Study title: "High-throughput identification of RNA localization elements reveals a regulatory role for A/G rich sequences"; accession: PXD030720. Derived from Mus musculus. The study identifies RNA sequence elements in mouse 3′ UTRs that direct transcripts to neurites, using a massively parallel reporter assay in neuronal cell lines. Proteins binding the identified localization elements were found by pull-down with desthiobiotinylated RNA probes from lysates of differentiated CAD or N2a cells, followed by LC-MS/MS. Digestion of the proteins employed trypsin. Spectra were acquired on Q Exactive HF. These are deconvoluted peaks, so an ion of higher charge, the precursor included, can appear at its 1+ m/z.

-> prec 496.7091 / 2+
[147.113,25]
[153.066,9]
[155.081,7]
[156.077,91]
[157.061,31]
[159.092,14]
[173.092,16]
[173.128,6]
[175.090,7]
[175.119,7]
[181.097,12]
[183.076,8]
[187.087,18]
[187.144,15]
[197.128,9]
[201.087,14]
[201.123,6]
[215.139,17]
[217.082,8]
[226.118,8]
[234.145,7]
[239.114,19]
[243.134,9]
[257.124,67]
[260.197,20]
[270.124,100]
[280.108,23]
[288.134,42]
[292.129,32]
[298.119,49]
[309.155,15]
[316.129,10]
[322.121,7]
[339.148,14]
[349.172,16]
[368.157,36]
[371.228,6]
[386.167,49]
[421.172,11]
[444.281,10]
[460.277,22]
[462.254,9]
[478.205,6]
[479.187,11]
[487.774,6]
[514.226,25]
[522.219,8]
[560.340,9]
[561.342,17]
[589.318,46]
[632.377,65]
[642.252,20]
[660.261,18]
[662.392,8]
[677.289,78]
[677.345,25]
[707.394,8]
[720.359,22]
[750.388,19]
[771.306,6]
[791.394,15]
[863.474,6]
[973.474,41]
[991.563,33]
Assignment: EWYQETH (98%)
Organism: Mus musculus; Observed mass: 991.404 Da; Order not shown by the fragments: E1-W2
Fragment annotation:
[147.113,25] "?"
[153.066,9] "?"
[155.081,7] "?"
[156.077,91] "y1"
[157.061,31] "?"
[159.092,14] "Imm-W"
[173.092,16] "?"
[173.128,6] "?"
[175.090,7] "?"
[175.119,7] "?"
[181.097,12] "?"
[183.076,8] "?"
[187.087,18] "?"
[187.144,15] "?"
[197.128,9] "?"
[201.087,14] "?"
[201.123,6] "?"
[215.139,17] "?"
[217.082,8] "?"
[226.118,8] "?"
[234.145,7] "?"
[239.114,19] "y2-18"
[243.134,9] "?"
[257.124,67] "y2"
[260.197,20] "?"
[270.124,100] "?"
[280.108,23] "?"
[288.134,42] "a2"
[292.129,32] "?"
[298.119,49] "b2-18"
[309.155,15] "?"
[316.129,10] "b2"
[322.121,7] "?"
[339.148,14] "y5^2+"
[349.172,16] "?"
[368.157,36] "y3-18"
[371.228,6] "?"
[386.167,49] "y3"
[421.172,11] "internal YQE"
[444.281,10] "?"
[460.277,22] "?"
[462.254,9] "?"
[478.205,6] "?"
[479.187,11] "b3"
[487.774,6] "?"
[514.226,25] "y4"
[522.219,8] "internal YQET"
[560.340,9] "?"
[561.342,17] "?"
[589.318,46] "?"
[632.377,65] "?"
[642.252,20] "?"
[660.261,18] "y5-17"
[662.392,8] "?"
[677.289,78] "y5"
[677.345,25] "?"
[707.394,8] "?"
[720.359,22] "?"
[750.388,19] "?"
[771.306,6] "?"
[791.394,15] "?"
[863.474,6] "?"
[973.474,41] "?"
[991.563,33] "?"